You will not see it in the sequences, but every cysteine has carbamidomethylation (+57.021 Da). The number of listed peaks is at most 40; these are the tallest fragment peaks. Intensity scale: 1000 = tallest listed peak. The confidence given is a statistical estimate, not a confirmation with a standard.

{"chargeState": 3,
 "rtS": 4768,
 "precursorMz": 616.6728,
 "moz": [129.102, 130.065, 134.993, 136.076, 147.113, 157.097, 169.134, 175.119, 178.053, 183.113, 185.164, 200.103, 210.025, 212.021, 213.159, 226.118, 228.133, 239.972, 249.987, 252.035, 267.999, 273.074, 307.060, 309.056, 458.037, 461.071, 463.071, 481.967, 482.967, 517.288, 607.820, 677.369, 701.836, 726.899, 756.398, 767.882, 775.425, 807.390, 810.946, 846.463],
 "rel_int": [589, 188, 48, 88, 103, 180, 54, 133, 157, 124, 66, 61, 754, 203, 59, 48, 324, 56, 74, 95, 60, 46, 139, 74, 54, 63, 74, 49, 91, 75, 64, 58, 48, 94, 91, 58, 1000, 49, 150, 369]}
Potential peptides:
1) GVAAPVERAQLGGPELQR - fairly high
Modifications: none | Molecular formula: C79H134N26O25 | From protein: Peptide deformylase, mitochondrial (PDF, Q9HBH1) | Position in protein: 77-94 | Organism: Homo sapiens | Residues whose order the peaks leave open: G1-V2, E7-L11, G12-Q17
Annotated peaks:
129.102: a2
157.097: b2
175.119: y1
200.103: internal AQ
228.133: b3
677.369: y12²⁺
726.899: y13²⁺
756.398: y7
775.425: y14²⁺
810.946: y15²⁺
846.463: y16²⁺

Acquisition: Organisms in this study: Homo sapiens and Mus musculus. The proteins underwent trypsin digestion. Acquisition instrument: Q Exactive.